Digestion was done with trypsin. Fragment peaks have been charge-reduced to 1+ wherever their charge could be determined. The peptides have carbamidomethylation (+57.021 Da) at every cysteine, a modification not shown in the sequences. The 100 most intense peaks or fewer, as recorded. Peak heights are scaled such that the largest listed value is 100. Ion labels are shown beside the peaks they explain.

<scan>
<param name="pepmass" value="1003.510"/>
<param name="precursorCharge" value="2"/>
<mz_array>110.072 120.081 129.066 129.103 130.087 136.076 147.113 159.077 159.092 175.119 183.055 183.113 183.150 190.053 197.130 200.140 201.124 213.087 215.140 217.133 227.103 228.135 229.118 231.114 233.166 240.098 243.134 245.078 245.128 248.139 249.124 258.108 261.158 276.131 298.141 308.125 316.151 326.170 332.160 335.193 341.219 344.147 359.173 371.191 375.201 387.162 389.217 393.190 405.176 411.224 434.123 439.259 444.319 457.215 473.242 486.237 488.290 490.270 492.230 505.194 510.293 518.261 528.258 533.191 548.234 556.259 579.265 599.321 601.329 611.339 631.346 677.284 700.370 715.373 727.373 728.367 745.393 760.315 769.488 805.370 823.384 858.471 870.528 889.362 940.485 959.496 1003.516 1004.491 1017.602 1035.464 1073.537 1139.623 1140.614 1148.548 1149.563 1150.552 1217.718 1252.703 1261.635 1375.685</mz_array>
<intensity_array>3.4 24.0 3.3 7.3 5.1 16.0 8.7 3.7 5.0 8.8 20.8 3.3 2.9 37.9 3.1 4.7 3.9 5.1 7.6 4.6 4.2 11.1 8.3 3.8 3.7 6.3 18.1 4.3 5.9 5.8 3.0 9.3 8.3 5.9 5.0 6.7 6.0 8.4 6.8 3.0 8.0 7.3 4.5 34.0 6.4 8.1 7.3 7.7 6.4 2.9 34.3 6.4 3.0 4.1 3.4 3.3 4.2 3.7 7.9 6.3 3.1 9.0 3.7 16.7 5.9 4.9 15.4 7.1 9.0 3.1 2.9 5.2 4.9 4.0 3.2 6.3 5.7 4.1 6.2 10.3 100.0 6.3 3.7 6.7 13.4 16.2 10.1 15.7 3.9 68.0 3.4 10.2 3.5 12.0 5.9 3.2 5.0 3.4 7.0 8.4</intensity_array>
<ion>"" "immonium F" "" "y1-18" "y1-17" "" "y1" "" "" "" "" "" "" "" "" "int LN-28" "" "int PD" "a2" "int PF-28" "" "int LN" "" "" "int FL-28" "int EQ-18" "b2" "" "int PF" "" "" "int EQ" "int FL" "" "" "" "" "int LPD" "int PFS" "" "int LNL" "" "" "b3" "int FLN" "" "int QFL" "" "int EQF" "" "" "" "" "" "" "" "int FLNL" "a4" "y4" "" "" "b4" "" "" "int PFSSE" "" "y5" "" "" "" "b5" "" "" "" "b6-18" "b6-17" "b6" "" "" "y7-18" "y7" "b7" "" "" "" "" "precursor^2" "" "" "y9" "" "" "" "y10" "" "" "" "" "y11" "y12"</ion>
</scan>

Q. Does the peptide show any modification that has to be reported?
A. No, there is none to report.

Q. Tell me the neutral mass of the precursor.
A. 2005.005 Da, calculated as (m/z − 1.00728) × 2.

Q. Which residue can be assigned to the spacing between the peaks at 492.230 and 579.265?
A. Measured gap 87.035 versus residue mass 87.032: a match to serine (S).

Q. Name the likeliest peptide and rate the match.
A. IEQFLNLLPDPFSSEEK - confident

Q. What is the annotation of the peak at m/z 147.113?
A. The ion y1 accounts for m/z 147.113: the last residue (K), charge 1+.

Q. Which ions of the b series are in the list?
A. b2, b3, b4, b5, b6 and b7.

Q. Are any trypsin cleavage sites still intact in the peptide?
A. The peptide contains none.

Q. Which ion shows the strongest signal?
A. That's y7 at m/z 823.384, in other words the last 7 residues (PFSSEEK), charge 1+.